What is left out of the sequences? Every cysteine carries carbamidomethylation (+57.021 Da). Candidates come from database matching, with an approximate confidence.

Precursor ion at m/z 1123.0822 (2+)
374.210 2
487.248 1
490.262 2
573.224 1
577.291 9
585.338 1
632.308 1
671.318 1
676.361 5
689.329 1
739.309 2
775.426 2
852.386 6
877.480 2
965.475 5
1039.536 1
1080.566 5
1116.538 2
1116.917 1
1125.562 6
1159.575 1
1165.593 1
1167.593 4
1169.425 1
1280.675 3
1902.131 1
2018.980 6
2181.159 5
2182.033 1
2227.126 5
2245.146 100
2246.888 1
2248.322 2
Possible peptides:
1) LLM[+15.9949]SGGGGYLLSGFTVVSDSLR	high, 99%
Modifications: oxidation on M3; Molecular formula: C99H161N25O32S; Bond coverage: 12 of 21; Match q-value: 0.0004; Organism: Mus musculus; Precursor neutral mass: 2244.150 Da
Annotated peaks: 374.21 is b3, 490.26 is y4, 577.29 is y5, 632.31 is b7, 671.32 is b8-18, 676.36 is y6, 689.33 is b8, 775.43 is y7, 852.39 is b9, 965.48 is b10, 1080.57 is y10, 1165.59 is b12, 1167.59 is y11, 1280.68 is y12, 2018.98 is y20, 2245.15 is parent

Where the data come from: Sample source (organism): Mus musculus. Proximity-biotinylated lysates (1 mg) digested with LysC/trypsin; biotinylated peptides enriched with anti-biotin antibody beads; C18 Stage tips; nanoElute C18 90 min gradient; timsTOF Pro positive mode PASEF. Recorded for this sample: treatment: proximity-dependent biotinylation of Lima1 interactors; extract: anti-biotin antibody enrichment of biotinylated peptides. The proteins underwent trypsin digestion. The peptides were measured on timsTOF Pro. These are deconvoluted peaks, so an ion of higher charge, the precursor included, can appear at its 1+ m/z.